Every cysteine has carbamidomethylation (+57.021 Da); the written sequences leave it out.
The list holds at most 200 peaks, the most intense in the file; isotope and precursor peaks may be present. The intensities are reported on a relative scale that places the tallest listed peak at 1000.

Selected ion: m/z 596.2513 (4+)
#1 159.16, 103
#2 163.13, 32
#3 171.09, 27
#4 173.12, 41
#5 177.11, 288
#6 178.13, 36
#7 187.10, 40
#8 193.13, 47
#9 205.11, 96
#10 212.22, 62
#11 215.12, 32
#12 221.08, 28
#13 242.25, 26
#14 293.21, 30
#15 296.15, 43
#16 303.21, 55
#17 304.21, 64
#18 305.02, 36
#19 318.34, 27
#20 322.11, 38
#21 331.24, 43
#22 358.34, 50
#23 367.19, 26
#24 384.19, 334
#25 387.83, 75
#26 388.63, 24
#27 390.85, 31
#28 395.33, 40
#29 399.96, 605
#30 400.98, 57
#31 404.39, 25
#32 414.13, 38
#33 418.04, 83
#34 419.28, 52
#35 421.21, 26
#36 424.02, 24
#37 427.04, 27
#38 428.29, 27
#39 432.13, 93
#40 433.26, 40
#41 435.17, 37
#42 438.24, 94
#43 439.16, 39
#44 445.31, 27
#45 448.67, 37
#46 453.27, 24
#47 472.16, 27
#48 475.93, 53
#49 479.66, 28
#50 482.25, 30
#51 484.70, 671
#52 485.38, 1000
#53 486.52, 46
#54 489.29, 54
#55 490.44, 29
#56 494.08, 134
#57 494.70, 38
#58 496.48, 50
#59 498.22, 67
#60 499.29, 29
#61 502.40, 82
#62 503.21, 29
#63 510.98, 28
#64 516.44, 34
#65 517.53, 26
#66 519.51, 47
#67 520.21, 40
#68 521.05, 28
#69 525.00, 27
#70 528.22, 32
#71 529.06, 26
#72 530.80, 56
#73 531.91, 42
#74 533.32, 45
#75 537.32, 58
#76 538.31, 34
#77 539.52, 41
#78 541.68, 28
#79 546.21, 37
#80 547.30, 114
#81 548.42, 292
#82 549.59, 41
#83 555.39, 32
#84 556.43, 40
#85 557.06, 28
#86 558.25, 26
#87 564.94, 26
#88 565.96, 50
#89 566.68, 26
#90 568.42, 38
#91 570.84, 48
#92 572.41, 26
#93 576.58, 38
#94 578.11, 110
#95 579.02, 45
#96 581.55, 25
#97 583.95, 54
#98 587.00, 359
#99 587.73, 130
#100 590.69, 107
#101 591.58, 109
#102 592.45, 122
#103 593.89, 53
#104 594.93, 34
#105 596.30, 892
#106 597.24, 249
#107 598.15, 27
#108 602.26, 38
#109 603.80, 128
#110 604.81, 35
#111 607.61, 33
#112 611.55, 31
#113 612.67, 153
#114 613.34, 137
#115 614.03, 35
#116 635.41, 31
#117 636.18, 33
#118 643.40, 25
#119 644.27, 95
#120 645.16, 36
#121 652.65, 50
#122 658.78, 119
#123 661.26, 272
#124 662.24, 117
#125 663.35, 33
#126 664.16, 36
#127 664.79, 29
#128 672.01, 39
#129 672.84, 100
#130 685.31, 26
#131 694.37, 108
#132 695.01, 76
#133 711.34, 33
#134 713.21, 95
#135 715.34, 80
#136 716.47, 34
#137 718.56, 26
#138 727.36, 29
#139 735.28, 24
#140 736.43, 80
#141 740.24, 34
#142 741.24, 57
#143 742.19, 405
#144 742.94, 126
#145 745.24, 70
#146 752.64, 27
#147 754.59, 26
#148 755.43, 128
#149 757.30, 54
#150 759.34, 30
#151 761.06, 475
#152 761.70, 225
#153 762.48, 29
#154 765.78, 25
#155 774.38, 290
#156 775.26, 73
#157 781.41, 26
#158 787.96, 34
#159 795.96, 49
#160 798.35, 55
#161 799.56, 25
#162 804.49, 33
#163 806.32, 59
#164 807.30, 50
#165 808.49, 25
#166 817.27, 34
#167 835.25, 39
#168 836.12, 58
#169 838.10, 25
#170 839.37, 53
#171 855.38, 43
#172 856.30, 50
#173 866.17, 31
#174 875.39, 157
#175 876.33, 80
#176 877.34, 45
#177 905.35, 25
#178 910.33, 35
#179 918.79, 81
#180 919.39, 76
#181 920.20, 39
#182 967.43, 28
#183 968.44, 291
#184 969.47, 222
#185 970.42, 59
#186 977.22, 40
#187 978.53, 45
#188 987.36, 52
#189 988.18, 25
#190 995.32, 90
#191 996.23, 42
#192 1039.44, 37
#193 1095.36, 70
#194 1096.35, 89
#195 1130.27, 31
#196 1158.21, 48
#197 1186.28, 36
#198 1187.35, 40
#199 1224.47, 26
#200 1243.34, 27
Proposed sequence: TGSYHCECYEGYTLNEDRK
Est. probability: 99%
Mods: only the fixed ones
Elemental formula: C99H144N28O37S2
Calculated monoisotopic mass: 2380.9689 Da
Residues the ladder does not order: C6-E7, T13-L14, E16-D17, R18-K19
Annotated peaks:
159.16: b2
303.21: y2
418.04: y3 or b7++
438.24: y7++
546.21: b5
547.30: y4
548.42: y9++
603.80: y10-H2O++
612.67: y10++
644.27: b10++ or y5-NH3
658.78: y15+++
661.26: y5
662.24: y5 M+1
672.84: b11++
694.37: y11++
713.21: y16+++
742.19: y17+++
761.06: y18+++
774.38: y6 or y12++
835.25: b7
875.39: y7
876.33: y7 M+1
918.79: y14++ or b15++
995.32: b8
996.23: b8 M+1

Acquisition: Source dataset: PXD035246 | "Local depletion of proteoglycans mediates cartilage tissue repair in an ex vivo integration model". Source species: Sus scrofa domesticus. The sample: material: articular cartilage explant; medium: SILAC DMEM with 10% dialyzed FBS, heavy arginine and lysine. Proteins were proteolysed with trypsin. Fragmentation by HCD; spectra measured on Orbitrap Fusion Lumos. The fragment scans are low resolution (about ±0.5 m/z).